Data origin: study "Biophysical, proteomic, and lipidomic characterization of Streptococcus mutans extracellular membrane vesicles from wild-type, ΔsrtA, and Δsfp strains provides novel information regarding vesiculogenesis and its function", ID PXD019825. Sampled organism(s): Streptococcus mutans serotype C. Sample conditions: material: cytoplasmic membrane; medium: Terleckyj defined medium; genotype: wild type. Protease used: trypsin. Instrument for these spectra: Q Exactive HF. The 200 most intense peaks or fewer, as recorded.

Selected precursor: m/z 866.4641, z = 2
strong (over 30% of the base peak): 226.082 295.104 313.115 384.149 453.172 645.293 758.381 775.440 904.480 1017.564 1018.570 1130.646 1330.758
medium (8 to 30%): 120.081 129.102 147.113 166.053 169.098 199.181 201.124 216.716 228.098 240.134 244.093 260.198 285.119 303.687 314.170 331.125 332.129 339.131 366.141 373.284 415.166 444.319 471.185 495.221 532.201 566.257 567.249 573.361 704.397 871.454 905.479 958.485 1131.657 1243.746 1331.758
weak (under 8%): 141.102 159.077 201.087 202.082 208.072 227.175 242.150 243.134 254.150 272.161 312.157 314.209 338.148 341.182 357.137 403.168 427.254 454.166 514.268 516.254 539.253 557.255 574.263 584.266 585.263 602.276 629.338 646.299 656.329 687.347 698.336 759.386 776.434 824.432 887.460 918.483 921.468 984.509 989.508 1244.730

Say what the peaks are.
* 147.11 = y1 +K
* 260.20 = y2 +I
* 373.28 = y3 +L
* 444.32 = y4 +A
* 573.36 = y5 +E
* 704.40 = y6 +M
* 775.44 = y7 +A
* 904.48 = y8 +E
* 1017.56 = y9 +I
* 1130.65 = y10 +I
* 1243.75 = y11 +L
* 1330.76 = y12 +S
* 244.09 = b2 +EN
* 331.13 = b3 +S
* 602.28 = b6 +ASL
* 129.10 = y1-H2O
* 887.46 = y8-NH3
* 226.08 = b2-H2O
* 313.12 = b3-H2O
* 384.15 = b4-H2O
* 471.19 = b5-H2O
* 584.27 = b6-H2O
* 698.34 = b7-NH3
* 159.08 = internal-SA
* 199.18 = internal-LI-CO
* 201.09 = internal-EA
* 201.12 = internal-SL
* 202.08 = internal-NS
* 227.18 = internal-LI
* 243.13 = internal-IE
* 254.15 = internal-ASL-H2O
* 272.16 = internal-ASL
* 314.17 = internal-IEA
* 314.21 = internal-SLI
* 332.13 = internal-EAM
* 403.17 = internal-AMEA
* 427.25 = internal-IIEA
* 905.48 = y8 13C
* 1018.57 = y9 13C
* 1131.66 = y10 13C
* 1331.76 = y12 13C

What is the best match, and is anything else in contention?
#1 ENSASLIIEAMEALIK | 99%

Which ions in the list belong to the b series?
b2, b3 and b6.